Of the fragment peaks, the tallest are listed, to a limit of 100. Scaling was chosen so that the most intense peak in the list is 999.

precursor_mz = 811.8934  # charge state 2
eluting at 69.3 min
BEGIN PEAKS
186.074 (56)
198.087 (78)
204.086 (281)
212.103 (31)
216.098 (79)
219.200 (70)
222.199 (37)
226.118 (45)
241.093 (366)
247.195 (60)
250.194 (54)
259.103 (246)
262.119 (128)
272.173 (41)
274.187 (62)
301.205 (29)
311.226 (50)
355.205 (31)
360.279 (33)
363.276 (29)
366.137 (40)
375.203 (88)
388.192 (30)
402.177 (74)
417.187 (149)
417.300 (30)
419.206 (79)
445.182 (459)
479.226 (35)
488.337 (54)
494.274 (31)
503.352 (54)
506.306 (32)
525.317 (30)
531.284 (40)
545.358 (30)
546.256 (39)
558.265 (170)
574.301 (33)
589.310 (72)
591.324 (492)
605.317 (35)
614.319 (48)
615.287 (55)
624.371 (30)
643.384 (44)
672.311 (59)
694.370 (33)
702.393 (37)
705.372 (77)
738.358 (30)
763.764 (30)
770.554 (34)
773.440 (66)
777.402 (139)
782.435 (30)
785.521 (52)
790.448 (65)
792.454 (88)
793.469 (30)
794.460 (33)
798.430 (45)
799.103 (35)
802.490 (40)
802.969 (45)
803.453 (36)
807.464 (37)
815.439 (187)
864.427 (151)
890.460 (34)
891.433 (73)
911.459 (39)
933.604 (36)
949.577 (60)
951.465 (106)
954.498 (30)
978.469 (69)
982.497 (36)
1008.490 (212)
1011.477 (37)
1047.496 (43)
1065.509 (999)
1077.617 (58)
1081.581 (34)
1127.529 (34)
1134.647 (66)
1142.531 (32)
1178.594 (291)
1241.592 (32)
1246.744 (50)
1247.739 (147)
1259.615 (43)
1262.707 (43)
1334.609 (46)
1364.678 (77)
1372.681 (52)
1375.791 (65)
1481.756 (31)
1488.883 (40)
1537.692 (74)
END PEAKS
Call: [Carbamyl]-SQWLGGSSWPGYVR
Probability: 0.90
Modifications: carbamylation on the N-terminus
Chemical formula: C74H103N21O21
Calculated mass: 1621.7637 Da
Intensity explained: 49%
Backbone bonds with an ion: 10 of 13
From protein: Heat shock protein beta-1 (HSPB1, P04792)
Residues: 43-56
Neutral mass: 1621.772 Da
Assigned peaks: 274.187 (y2); 494.274 (y4); 591.324 (y5); 777.402 (y6); 864.427 (y7); 951.465 (y8); 1008.490 (y9); 1065.509 (y10); 1178.594 (y11); 1364.678 (y12); 259.103 (b2); 445.182 (b3); 558.265 (b4); 615.287 (b5); 672.311 (b6); 574.301 (y5-17); 1047.496 (y10-18); 738.358 (y13-17(2+)); 241.093 (b2-18); 417.187 (a3)

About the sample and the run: Organism: Homo sapiens. Conditions of this sample: strain: BT-474; material: cultured breast cancer cells; extract: full proteome, hydrophilic strong anion exchange fractionation; fraction: 5. Fragmentation = HCD.